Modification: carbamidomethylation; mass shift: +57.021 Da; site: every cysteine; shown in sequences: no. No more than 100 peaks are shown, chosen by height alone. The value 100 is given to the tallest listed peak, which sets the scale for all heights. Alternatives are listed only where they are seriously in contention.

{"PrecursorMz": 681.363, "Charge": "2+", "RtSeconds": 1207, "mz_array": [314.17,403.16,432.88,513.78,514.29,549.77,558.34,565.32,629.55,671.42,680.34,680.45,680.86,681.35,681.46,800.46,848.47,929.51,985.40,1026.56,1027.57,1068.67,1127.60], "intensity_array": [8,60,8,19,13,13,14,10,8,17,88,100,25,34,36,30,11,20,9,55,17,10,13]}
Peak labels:
- 314.17: internal ELA
- 513.78: y9 2+
- 514.29: y9 2+ isotope
- 558.34: y5
- 671.42: y6
- 800.46: y7
- 929.51: y8
- 1026.56: y9
- 1027.57: y9 isotope
- 1127.60: y10
Leading candidate: SFTPEELAQALR
Reliability: almost certain
Modified residues: none; Calculated mass: 1360.6987 Da; Intensity explained: 33%; Bond coverage: 6 of 11; Protein's organism: Mus musculus; Precursor neutral mass: 1360.711 Da; Termini: one end was not made by the enzyme

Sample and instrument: Source species: Mus musculus. Conditions of this sample: strain: EB5 mouse embryonic stem cells expressing biotinylated dCas9; material: soluble chromatin; treatment: guide RNA targeting Nanog promoter (gRNA2); extract: streptavidin affinity purification, on-bead trypsin digestion. Digestion was done with trypsin. Instrument: Q Exactive (fragmentation by HCD).